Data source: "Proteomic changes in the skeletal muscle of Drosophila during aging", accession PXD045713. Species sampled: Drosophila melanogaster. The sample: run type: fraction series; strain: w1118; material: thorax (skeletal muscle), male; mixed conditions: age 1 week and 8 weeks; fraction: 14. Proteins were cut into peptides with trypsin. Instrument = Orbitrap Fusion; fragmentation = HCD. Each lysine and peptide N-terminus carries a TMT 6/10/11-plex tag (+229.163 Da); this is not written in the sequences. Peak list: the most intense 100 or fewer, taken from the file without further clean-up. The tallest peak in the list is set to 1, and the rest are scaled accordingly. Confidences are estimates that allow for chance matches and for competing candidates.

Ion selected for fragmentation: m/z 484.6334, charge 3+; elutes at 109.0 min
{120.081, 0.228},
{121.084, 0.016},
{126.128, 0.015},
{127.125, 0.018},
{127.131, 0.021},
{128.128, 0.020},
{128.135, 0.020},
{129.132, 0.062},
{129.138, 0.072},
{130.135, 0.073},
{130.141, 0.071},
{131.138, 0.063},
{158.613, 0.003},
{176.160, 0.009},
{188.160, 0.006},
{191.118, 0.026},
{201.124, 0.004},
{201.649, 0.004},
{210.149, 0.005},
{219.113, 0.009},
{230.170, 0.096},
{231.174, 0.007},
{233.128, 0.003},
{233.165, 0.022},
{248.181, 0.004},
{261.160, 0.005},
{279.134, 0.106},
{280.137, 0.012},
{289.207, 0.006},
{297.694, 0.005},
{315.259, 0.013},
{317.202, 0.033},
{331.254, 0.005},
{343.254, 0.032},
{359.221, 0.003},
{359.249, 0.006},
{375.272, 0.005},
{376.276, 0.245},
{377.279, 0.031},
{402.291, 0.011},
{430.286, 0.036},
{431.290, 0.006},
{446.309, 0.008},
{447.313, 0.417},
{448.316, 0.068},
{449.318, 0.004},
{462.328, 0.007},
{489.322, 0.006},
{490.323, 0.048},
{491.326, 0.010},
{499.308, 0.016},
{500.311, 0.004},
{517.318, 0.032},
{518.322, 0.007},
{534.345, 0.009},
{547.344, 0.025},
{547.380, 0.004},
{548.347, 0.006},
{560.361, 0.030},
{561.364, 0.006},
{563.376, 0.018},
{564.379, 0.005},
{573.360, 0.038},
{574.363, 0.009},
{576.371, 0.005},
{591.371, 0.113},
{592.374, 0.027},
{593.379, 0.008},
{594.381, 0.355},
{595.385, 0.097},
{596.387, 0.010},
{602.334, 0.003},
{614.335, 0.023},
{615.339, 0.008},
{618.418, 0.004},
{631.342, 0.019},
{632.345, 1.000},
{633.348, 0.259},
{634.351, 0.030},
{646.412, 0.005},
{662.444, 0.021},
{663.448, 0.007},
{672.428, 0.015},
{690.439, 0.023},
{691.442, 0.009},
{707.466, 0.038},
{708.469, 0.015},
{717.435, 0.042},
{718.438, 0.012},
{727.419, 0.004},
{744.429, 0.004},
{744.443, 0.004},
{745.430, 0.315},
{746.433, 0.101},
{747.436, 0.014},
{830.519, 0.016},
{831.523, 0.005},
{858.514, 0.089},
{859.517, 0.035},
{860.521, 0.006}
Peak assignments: 376.276 y1, 447.313 y2, 594.381 y3, 297.694 y3 2+, 707.466 y4, 317.202 b1, 430.286 b2, 517.318 b3, 632.345 b4, 745.430 b5, 858.514 b6, 359.249 y1-NH3, 576.371 y3-H2O, 690.439 y4-NH3, 499.308 b3-H2O, 614.335 b4-H2O, 727.419 b5-H2O, 289.207 a1, 402.291 a2, 489.322 a3, 717.435 a5, 830.519 a6, 191.118 internal FA-CO, 201.124 internal LS, 219.113 internal FA, 233.165 internal LF-CO, 261.160 internal LF, 120.081 F immonium, 230.170 whole tag, 126.128 reporter, 127.125 reporter, 127.131 reporter, 128.128 reporter, 128.135 reporter, 129.132 reporter, 129.138 reporter, 130.135 reporter, 130.141 reporter, 131.138 reporter, 121.084 F immonium isotope, 231.174 whole tag isotope, 377.279 y1 isotope, 431.290 b2 isotope, 448.316 y2 isotope, 449.318 y2 2nd isotope, 500.311 b3-H2O isotope, 518.322 b3 isotope, 595.385 y3 isotope, 596.387 y3 2nd isotope, 615.339 b4-H2O isotope, 633.348 b4 isotope, 634.351 b4 2nd isotope, 691.442 y4-NH3 isotope, 708.469 y4 isotope, 718.438 a5 isotope, 746.433 b5 isotope, 747.436 b5 2nd isotope, 831.523 a6 isotope, 859.517 b6 isotope, 860.521 b6 2nd isotope
ID: SLSDILFAK [confident, 99%]
Modifications: only the fixed ones | Precursor mass error: -1.2 ppm | Share of listed intensity explained: 87% | Bond coverage: 8 of 8 | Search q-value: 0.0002